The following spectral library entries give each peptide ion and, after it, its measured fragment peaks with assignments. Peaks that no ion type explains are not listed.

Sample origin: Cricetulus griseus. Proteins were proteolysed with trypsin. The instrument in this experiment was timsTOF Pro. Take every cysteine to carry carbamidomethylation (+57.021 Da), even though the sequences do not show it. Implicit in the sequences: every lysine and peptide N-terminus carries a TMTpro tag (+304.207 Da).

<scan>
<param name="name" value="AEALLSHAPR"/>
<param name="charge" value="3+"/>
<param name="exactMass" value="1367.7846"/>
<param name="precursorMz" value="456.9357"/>
<productMz>110.072 175.121 326.183 348.261 376.254 477.297 505.294 548.338 567.299 576.329 680.381 689.423</productMz>
<relInt>10000 2499 658 623 1177 715 4802 913 1501 2637 1001 696</relInt>
<annotation>"H immonium" "y1" "y3-NH3" "a1" "b1" "a2" "b2" "a3" "y5" "b3" "y6" "b4"</annotation>
</scan>
Assignment confidence: secure, 99%